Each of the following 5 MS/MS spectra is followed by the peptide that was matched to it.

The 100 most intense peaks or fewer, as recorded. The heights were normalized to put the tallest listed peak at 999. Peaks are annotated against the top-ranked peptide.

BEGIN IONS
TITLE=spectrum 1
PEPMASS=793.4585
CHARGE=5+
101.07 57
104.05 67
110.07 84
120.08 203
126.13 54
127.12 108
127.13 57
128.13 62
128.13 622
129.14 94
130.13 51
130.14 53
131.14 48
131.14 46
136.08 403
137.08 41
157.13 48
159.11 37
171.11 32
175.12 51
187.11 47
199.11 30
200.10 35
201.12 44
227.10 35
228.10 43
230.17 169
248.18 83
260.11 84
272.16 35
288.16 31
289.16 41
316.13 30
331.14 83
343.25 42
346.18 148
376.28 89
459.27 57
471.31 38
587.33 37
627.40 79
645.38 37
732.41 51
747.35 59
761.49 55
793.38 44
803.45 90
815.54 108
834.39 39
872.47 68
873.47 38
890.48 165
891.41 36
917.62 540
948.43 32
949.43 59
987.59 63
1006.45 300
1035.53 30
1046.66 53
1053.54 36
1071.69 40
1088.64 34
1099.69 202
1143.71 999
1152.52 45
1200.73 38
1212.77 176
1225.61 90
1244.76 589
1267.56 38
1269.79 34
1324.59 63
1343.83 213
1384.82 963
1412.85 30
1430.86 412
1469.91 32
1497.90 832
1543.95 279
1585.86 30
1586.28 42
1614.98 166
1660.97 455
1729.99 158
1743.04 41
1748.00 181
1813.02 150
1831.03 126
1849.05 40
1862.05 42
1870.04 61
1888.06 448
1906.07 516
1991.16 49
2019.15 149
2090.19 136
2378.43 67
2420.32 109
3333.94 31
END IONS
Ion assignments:
mz,ion
1143.71,y6
1384.82,b9
1497.90,b10
128.13,reporter
1244.76,y7
917.62,y4
1906.07,b14
1660.97,b11
1888.06,b14-18
1430.86,y9
136.08,immonium Y
1543.95,y10
1343.83,y8
1099.69,b6
1748.00,b12
1212.77,b7
230.17,intact tag
1614.98,y11
1729.99,b12-18
2019.15,b15
2090.19,b16
1831.03,b13-18
2420.32,b19
815.54,b3
127.12,reporter
129.14,reporter
376.28,y1
260.11,internal MQ
331.14,internal AMQ
104.05,immonium M
128.13,reporter
127.13,reporter
101.07,immonium Q
126.13,reporter
1046.66,y5
130.14,reporter
130.13,reporter
1991.16,a15
131.14,reporter
187.11,internal SV
131.14,reporter
201.12,internal LS
343.25,b1
1743.04,y12
137.08,immonium Y 13C
1071.69,a6
1849.05,b13
159.11,internal SV-28
227.10,internal PE
272.16,internal TGL
200.10,internal QA
1269.79,b8
1469.91,a10
171.11,internal GI
288.16,internal SVT
1412.85,y9-18
199.11,internal TP
Best candidate: [TMT6plex]-IK[TMT6plex]DNGIIGDIYSTGLAMQALSVTPEPSK[TMT6plex]K[TMT6plex], probability 0.99
Chemical formula: C166[13C]16H304N38[15N]4O52S | From protein: Cobalamin binding intrinsic factor (CBLIF, P27352)

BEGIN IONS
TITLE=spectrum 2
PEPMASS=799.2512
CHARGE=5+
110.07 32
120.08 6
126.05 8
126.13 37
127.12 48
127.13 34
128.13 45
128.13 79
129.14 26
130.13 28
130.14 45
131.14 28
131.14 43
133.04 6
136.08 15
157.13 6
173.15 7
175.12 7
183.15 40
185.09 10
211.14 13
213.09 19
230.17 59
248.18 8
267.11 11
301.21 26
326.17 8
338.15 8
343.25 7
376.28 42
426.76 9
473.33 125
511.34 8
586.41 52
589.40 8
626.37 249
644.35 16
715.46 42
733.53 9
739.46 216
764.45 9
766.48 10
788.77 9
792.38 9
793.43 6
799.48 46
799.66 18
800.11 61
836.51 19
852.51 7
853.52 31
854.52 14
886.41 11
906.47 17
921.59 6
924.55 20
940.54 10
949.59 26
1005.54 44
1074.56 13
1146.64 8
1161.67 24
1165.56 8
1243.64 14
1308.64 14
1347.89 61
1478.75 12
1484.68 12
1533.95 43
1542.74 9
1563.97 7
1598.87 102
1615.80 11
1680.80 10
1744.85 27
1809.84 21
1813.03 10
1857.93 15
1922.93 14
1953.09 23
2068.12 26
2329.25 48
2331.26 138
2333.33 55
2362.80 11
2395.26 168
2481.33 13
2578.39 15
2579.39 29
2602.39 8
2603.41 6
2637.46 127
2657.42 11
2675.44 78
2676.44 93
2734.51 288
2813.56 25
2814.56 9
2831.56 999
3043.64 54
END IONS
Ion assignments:
mz,ion
2831.56,y16
2734.51,y15
626.37,b4
739.46,b5
2637.46,y14
128.13,reporter
1347.89,y5
230.17,intact tag
3043.64,y18
127.12,reporter
130.14,reporter
128.13,reporter
131.14,reporter
376.28,y1
183.15,internal PL-28
126.13,reporter
127.13,reporter
130.13,reporter
131.14,reporter
129.14,reporter
949.59,b7
2068.12,y11
301.21,b1
2813.56,y16-18
1161.67,b9
1953.09,y10
836.51,b6
213.09,internal PD
211.14,internal PL
185.09,internal PD-28
764.45,internal PPPK[TMT6plex]D
733.53,y2
2814.56,y16-18 13C
326.17,internal PLD
511.34,b3
1563.97,y7
921.59,a7
Best candidate: [TMT6plex]-APLDIPIPDPPPK[TMT6plex]DDEMETDK[TMT6plex]QEK[TMT6plex]K[TMT6plex], probability 0.99
Chemical formula: C164[13C]20H300N35[15N]5O54S | From protein: Proteasome activator complex subunit 2 (PSME2, Q9UL46)

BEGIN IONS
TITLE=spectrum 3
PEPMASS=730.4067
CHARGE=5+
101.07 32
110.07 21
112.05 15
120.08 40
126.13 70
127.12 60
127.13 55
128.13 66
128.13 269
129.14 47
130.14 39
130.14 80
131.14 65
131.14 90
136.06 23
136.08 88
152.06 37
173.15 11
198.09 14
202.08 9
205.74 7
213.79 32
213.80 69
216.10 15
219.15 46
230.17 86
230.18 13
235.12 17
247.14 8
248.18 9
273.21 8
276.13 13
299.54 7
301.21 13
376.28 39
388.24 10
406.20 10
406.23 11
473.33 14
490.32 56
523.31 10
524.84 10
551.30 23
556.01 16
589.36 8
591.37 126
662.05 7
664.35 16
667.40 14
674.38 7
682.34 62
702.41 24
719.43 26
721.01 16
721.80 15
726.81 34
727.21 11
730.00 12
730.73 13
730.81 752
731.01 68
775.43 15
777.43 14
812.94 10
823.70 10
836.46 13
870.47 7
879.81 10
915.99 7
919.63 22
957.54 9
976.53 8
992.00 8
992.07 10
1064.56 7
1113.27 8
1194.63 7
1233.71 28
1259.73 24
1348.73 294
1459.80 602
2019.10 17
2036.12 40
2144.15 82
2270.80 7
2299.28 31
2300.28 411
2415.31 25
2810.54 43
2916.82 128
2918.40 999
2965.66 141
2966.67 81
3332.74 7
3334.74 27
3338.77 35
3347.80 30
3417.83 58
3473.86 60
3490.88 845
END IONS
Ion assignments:
mz,ion
2300.28,y14
1348.73,b8
128.13,reporter
131.14,reporter
136.08,immonium Y
230.17,intact tag
130.14,reporter
126.13,reporter
128.13,reporter
131.14,reporter
682.34,b4
127.12,reporter
127.13,reporter
129.14,reporter
376.28,y1
130.14,reporter
726.81,p-18^5
3347.80,y21
1233.71,b7
2415.31,y15
551.30,b3
919.63,y4
556.01,y8^3
667.40,internal PPK[TMT6plex]D
301.21,b1
523.31,a3
992.07,y11^2
524.84,y5^2
388.24,b2
273.21,a1
589.36,y6^2
992.00,b14^2
Best candidate: [TMT6plex]-ASYMPPK[TMT6plex]DPGYSTEMK[TMT6plex]EESVK[TMT6plex]K[TMT6plex], probability 0.90
Chemical formula: C149[13C]20H272N31[15N]5O47S2 | From protein: Mitochondrial enolase superfamily member 1 (ENOSF1, Q7L5Y1)

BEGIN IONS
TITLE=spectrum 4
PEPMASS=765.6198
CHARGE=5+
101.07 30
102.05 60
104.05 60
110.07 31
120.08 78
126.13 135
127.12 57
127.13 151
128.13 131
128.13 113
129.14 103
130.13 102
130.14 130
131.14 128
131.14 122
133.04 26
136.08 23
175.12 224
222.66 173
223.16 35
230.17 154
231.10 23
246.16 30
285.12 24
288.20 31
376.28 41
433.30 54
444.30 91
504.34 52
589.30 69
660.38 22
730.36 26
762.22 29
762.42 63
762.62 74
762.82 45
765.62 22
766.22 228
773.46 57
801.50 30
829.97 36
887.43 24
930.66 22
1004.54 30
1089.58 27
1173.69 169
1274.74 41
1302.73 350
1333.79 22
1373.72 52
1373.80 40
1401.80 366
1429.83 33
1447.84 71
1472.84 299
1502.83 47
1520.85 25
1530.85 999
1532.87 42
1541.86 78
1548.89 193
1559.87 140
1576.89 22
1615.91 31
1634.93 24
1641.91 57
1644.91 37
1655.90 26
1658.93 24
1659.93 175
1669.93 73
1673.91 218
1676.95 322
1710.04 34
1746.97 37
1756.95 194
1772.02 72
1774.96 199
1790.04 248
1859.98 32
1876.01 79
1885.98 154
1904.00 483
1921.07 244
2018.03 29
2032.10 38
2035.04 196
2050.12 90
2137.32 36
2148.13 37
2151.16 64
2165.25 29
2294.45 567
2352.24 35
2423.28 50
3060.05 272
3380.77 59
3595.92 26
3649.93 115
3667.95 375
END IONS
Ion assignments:
mz,ion
1904.00,b13
1401.80,b8
1302.73,b7
1676.95,y12
1472.84,b9
1790.04,y13
1921.07,y14
175.12,y1
1673.91,b11
1774.96,b12
2035.04,b14
1756.95,b12-18
1548.89,y11
1659.93,y12-17
222.66,y3^2
1173.69,b6
230.17,intact tag
1885.98,b13-18
127.13,reporter
1559.87,b10
126.13,reporter
128.13,reporter
130.14,reporter
131.14,reporter
131.14,reporter
3649.93,b26
128.13,reporter
129.14,reporter
130.13,reporter
444.30,y3
2050.12,y15
1876.01,a13
1541.86,b10-18
762.62,p-17^5 13C2
1772.02,y13-18
1447.84,y10
589.30,b3
2151.16,y16
762.42,p-17^5 13C
104.05,immonium M
102.05,immonium E
3380.77,b24
127.12,reporter
773.46,y6
2423.28,y19
762.82,p-17^5 13C3
1274.74,a7
1373.80,a8
2032.10,y15-18
1746.97,a12
2148.13,b15
829.97,y12-18^2
223.16,y3^2 13C
2352.24,y18
1429.83,y10-18
101.07,immonium Q
762.22,p-17^5
2018.03,b14-17
1655.90,b11-18
1658.93,y12-18
231.10,internal TE
765.62,p^5
660.38,y5
Best candidate: [TMT6plex]-TEELNK[TMT6plex]EVASNTEMIQTSK[TMT6plex]TEITDLRR, probability 0.98
Chemical formula: C153[13C]12H282N41[15N]3O56S | From protein: Keratin, type I cytoskeletal 15 (KRT15, P19012)

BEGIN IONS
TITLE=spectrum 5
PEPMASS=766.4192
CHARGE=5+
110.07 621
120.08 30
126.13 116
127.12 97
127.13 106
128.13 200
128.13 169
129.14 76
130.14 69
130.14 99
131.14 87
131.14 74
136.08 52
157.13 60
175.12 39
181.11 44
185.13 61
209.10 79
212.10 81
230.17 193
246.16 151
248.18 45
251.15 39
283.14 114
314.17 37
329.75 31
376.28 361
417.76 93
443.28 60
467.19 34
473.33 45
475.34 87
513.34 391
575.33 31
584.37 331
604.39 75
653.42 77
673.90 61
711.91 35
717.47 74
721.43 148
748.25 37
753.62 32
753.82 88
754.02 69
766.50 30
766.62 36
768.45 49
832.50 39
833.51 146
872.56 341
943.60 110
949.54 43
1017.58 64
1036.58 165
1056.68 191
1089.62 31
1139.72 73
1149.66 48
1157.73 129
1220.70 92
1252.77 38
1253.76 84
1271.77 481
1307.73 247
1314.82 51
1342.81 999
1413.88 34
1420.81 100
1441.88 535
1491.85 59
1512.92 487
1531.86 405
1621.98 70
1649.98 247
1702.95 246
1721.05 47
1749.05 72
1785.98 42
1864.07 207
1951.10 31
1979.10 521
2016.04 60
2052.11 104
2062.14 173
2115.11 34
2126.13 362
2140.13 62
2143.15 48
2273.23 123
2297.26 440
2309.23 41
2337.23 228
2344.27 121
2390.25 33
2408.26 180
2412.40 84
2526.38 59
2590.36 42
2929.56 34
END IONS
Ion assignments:
mz,ion
1342.81,b9
110.07,immonium H
1441.88,b10
1979.10,b15
1512.92,b11
1271.77,b8
513.34,y2
2126.13,b16
376.28,y1
872.56,b4
584.37,y3
1307.73,y10
1649.98,b12
1702.95,y14
2337.23,b18
1864.07,b14
128.13,reporter
230.17,intact tag
1056.68,b6
2408.26,b19
2062.14,b16-64
128.13,reporter
1036.58,y7
721.43,y4
1157.73,b7
2273.23,b18-64
2344.27,b19-64
126.13,reporter
283.14,internal PNA
943.60,b5
127.13,reporter
1420.81,y11
130.14,reporter
127.12,reporter
417.76,y5^2
1220.70,y9
753.82,p-64^5 13C
131.14,reporter
1253.76,b8-18
212.10,internal PN
209.10,internal AH
129.14,reporter
131.14,reporter
1139.72,b7-18
1749.05,b13
1621.98,a12
754.02,p-64^5 13C2
130.14,reporter
185.13,internal AL
157.13,internal AL-28
2016.04,y17-64
1491.85,y12
1314.82,a9
1149.66,y8
1721.05,a13
181.11,internal AH-28
949.54,y6
1785.98,y15-64
2590.36,b21-18
2309.23,a18
251.15,internal LH
2115.11,y18-64
467.19,internal HVDD
1413.88,a10
2390.25,b19-18
753.62,p-64^5
1951.10,a15
575.33,y8^2
Best candidate: [TMT6plex]-K[TMT6plex]VADALTNAVAHVDDM[Oxidation]PNALSALSDLHAHK[TMT6plex], probability 0.99
Chemical formula: C158[13C]12H278N43[15N]3O51S | From protein: Hemoglobin subunit alpha (HBA1, P69905)

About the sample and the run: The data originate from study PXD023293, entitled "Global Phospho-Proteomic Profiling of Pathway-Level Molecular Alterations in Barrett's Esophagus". The sample analysed here came from Homo sapiens. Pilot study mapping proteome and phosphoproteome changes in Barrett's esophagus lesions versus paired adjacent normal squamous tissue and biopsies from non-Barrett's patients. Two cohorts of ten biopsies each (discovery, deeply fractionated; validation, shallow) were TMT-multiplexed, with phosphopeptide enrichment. Proteins were subjected to digestion with trypsin. Acquisition instrument: Q Exactive HF-X. The peak lists were processed by MaxQuant, which moves fragments of known charge to their 1+ m/z.